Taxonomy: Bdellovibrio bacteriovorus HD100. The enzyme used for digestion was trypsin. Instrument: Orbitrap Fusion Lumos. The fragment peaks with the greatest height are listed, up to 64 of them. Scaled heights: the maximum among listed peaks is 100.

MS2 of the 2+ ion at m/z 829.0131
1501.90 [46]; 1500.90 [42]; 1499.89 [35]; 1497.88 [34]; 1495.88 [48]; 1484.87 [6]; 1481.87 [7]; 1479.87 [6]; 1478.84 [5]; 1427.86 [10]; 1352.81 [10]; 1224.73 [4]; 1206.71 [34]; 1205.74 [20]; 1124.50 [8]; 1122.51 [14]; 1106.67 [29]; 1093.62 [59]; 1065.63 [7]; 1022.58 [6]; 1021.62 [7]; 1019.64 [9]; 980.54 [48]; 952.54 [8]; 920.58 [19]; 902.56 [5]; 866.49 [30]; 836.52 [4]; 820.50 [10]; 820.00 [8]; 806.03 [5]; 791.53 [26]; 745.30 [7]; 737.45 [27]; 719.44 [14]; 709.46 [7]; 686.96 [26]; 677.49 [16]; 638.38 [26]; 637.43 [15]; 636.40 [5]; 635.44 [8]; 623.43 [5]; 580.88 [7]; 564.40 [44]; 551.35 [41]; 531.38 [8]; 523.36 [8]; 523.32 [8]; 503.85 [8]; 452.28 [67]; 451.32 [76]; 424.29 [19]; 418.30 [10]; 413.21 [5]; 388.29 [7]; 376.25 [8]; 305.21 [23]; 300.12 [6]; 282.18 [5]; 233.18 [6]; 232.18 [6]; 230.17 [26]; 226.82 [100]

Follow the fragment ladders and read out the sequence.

Given a precursor m/z of 829.0131 and a charge of 2+, the neutral mass equals 1656.012 Da.

y-ion ladder, read starting at the C-terminus, from H2O plus a proton (19.018):
y1 451.32: +432.30 = K(+304.21)
y2 564.40: +113.08 = L/I
y3 677.49: +113.09 = L/I
y4 791.53: +114.04 = N
y5 920.58: +129.05 = E
y6 1019.64: +99.06 = V
y7 1106.67: +87.03 = S
y8 1205.74: +99.07 = V
Difference between MH+ and the last y ion: 451.28 = F with the terminal +304.21

b series read N-terminus first; origin at a proton (1.007):
b1 452.28: +451.27 = F with the terminal +304.21
b2 551.35: +99.07 = V
b3 638.38: +87.03 = S
b4 737.45: +99.07 = V
b5 866.49: +129.04 = E
b6 980.54: +114.05 = N
b7 1093.62: +113.08 = L/I
b8 1206.71: +113.09 = L/I
Step from the last b ion to MH+ less water: 432.30 = K(+304.21)

Assigned peptide (tmtpro)-FVSVENLLK(tmtpro), theoretical mass 1656.011 Da. The steps do not tell L from I, so the letters chosen there are not shown by the ladders.

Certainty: 99%
Assigned peaks: 305.21 = intact tag, 424.29 = a1, 451.32 = y1, 452.28 = b1, 523.36 = a2, 551.35 = b2, 564.40 = y2, 638.38 = b3, 677.49 = y3, 709.46 = a4, 719.44 = b4-H2O, 737.45 = b4, 791.53 = y4, 820.00 = parent-H2O++, 820.50 = parent-NH3++, 866.49 = b5, 902.56 = y5-H2O, 920.58 = y5, 952.54 = a6, 980.54 = b6, 1019.64 = y6, 1065.63 = a7, 1093.62 = b7, 1106.67 = y7, 1205.74 = y8, 1206.71 = b8